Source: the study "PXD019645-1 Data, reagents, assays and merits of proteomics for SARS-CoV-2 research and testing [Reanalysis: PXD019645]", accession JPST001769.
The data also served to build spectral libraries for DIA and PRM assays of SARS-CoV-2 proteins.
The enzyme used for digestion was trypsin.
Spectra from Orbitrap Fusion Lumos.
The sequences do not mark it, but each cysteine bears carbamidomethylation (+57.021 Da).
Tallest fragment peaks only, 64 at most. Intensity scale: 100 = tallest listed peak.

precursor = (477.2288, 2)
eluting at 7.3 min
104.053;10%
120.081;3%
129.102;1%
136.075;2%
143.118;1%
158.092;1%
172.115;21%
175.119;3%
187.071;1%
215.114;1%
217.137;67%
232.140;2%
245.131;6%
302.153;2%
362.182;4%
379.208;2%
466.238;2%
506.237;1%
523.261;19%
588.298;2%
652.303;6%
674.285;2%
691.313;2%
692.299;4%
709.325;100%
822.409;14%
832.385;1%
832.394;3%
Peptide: MIGEGSFGR (prob. 99%)
PTMs: none; Molecular formula: C40H64N12O13S; Calculated monoisotopic mass: 952.4437 Da; Precursor error: -0.6 ppm; Bond coverage: 8 of 8; Neutral mass: 952.443 Da; Order not fixed by the main ion series: none
Explained peaks: M immonium at 104.053 | F immonium at 120.081 | y1-NH3 at 158.092 | y1 at 175.119 | internal-GE at 187.071 | y2-NH3 at 215.114 | a2 at 217.137 | y2 at 232.140 | b2 at 245.131 | b3 at 302.153 | y3-NH3 at 362.182 | y3 at 379.208 | y4 at 466.238 | y5-NH3 at 506.237 | y5 at 523.261 | y6 at 652.303 | y7-H2O at 691.313 | y7-NH3 at 692.299 | y7 at 709.325 | y8 at 822.409